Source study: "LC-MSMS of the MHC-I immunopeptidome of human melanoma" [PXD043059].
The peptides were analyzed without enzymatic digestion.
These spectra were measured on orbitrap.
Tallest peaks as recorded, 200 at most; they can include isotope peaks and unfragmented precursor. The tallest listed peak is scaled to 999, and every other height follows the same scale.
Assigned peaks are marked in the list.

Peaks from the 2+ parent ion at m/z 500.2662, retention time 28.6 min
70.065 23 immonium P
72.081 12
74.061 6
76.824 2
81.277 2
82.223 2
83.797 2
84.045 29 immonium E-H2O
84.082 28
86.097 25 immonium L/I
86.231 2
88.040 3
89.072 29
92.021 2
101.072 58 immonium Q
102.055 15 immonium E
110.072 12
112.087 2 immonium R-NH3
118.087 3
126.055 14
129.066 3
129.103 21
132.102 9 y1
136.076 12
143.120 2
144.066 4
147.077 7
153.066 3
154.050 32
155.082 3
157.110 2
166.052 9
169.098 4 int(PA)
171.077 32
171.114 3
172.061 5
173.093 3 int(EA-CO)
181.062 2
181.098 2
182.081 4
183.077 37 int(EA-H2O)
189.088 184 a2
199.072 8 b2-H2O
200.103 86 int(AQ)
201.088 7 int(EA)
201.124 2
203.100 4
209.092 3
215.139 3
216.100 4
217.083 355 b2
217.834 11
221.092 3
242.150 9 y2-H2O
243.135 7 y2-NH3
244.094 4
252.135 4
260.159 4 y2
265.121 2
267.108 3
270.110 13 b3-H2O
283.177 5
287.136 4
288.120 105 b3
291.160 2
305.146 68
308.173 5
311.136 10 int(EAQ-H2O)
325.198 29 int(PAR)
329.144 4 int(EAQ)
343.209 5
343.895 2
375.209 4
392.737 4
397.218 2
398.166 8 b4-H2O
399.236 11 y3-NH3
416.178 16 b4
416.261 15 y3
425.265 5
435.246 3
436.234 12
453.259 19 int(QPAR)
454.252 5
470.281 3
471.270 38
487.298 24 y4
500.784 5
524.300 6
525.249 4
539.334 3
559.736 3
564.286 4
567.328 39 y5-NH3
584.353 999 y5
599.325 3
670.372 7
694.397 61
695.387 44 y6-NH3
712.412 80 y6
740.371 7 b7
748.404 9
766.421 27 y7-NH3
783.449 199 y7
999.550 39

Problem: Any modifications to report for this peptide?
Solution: No, none.

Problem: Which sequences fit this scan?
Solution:
1. SEAQPARQI [0.99]

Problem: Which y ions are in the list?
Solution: y1, y2, y3, y4, y5, y6 and y7.

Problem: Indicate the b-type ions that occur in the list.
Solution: b2, b3, b4 and b7.

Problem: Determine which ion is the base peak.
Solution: m/z: 584.353 | Ion: y5 | Description: the last 5 residues (PARQI), charge 1+